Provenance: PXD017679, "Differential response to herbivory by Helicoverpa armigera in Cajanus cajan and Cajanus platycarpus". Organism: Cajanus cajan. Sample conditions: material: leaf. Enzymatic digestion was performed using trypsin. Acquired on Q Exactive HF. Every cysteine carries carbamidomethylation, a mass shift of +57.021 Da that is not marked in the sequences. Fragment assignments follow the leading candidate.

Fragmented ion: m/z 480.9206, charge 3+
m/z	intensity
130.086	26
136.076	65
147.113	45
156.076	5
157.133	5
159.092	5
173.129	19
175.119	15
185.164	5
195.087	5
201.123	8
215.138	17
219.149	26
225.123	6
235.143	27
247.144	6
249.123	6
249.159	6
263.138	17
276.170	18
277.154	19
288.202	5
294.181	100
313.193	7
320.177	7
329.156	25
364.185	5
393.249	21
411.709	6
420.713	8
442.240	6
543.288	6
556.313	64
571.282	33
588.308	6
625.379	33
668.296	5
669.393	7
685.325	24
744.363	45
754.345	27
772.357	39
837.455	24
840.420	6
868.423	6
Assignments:
147.113 → y1 +K
294.181 → y2 +F
393.249 → y3 +V
556.313 → y4 +Y
669.393 → y5 +L
329.156 → b3 +GDR
442.240 → b4 +I
571.282 → b5 +E
685.325 → b6 +N
772.357 → b7 +S
130.086 → y1-NH3
276.170 → y2-H2O
277.154 → y2-NH3
156.076 → b3-H2O++
668.296 → b6-NH3
754.345 → b7-H2O
868.423 → b8-NH3
543.288 → a5
744.363 → a7
173.129 → int. SL-CO
201.123 → int. SL
219.149 → int. VF-CO
235.143 → int. YV-CO
247.144 → int. VF
263.138 → int. YV
364.185 → int. SLY
136.076 → Y immonium
Sequence: GDRIENSLYVFK
P(correct): 0.99
PTMs: none
Share of listed intensity explained: 80%
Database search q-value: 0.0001
Order not shown by the fragments: G1-R3